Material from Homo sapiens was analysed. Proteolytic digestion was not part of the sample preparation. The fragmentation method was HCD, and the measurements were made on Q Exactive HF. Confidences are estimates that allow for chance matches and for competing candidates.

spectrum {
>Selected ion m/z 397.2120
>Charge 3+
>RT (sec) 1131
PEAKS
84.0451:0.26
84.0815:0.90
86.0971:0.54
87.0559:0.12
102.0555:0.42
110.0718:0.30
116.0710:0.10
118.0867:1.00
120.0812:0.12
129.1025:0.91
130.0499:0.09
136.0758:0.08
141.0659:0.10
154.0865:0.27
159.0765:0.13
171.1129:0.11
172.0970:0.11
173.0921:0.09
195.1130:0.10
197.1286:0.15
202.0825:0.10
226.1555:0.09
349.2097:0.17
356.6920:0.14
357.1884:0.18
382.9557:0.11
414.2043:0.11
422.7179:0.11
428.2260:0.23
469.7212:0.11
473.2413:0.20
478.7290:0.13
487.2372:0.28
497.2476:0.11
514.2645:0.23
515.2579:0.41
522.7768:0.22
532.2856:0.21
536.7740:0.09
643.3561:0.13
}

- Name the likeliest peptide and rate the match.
  REAASKSNEVV
Match confidence: near certain, 99%
Runners-up: none close

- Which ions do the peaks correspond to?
  118.0867 -> y1, 84.0815 -> immonium K-NH3, 102.0555 -> immonium E, 515.2579 -> b5, 487.2372 -> b9(2+), 84.0451 -> immonium E-H2O, 428.2260 -> b4, 357.1884 -> b3, 356.6920 -> b7-H2O(2+), 478.7290 -> b9-NH3(2+), 643.3561 -> b6, 87.0559 -> immonium N, 422.7179 -> b8(2+), 414.2043 -> b8-NH3(2+), 497.2476 -> b5-H2O, 536.7740 -> b10(2+)